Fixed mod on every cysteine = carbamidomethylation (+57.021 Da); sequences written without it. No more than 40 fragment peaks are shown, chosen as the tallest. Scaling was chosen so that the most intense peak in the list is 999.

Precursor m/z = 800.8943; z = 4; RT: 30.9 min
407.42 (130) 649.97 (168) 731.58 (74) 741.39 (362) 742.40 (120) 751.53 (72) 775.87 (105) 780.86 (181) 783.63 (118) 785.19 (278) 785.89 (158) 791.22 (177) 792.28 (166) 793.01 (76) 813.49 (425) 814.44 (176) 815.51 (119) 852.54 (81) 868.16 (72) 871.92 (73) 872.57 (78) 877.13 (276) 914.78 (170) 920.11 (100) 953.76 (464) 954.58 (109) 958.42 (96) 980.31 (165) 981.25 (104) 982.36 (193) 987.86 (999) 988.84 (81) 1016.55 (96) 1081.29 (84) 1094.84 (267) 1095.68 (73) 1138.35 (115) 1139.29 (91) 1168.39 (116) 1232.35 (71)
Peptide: CPADEPLAIM[Oxidation]KPEIVFFGENLPEQFHR
Confidence: 0.90
Elemental formula: C145H218N36O42S2
Calculated monoisotopic mass: 3199.5471 Da
Backbone bonds with an ion: 11 of 26
Residues whose order the peaks leave open: C1-A3, P6-K11, P12-I14, V15-F16, P22-R27
Annotation: 407.42 = y_6²⁺, 791.22 = b_14²⁺, 813.49 = y_6, 814.44 = y_6 M+1, 877.13 = y_22³⁺, 914.78 = b_16²⁺, 920.11 = y_23³⁺, 958.42 = y_24³⁺, 980.31 = y_16²⁺, 987.86 = b_17²⁺, 1016.55 = b_18²⁺, 1081.29 = b_19²⁺, 1138.35 = b_20²⁺

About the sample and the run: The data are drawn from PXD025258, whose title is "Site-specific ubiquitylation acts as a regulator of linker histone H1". The study makes linker histone H1.2 carrying ubiquitin at defined lysines (K17, K64, K206) by click chemistry. It maps the ubiquitin-dependent interactome in HEK 293T lysate by affinity purification-MS and checks the products by intact-mass and peptide MS. The one deposited run is an intact-mass measurement on a micrOTOF II. Experimental condition: method: intact protein mass, micrOTOF II ESI-TOF. The protein sample was treated with trypsin for digestion. Frag. method: CID. Fragment m/z values are accurate only to about 0.5.